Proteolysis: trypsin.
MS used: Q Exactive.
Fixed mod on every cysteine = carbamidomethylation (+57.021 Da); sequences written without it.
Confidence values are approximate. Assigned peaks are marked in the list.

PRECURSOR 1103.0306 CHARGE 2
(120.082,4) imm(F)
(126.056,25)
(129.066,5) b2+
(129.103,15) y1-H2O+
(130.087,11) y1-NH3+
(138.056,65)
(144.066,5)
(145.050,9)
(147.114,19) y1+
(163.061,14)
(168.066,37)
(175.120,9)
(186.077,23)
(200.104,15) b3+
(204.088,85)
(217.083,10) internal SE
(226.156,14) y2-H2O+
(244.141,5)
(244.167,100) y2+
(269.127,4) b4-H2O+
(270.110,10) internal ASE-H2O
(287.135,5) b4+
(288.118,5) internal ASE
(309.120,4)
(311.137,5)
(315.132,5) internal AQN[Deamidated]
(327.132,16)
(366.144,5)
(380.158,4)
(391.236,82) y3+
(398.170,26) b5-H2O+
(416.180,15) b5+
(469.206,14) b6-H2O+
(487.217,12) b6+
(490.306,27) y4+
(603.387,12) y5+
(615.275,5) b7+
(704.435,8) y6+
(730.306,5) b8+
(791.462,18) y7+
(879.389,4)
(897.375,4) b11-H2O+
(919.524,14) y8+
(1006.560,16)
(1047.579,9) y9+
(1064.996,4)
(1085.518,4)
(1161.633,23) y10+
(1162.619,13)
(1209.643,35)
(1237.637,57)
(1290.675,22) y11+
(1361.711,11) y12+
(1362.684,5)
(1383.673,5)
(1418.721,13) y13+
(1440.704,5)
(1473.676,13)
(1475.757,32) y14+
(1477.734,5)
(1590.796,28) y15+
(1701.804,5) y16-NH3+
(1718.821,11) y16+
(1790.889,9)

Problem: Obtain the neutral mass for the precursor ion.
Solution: The value is 2204.047 Da, the product of (m/z − 1.00728) and 2.

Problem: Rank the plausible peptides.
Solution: {"GAASEAQN[Deamidated]GGAENQQSTIVFPK": "near certain, 99%"}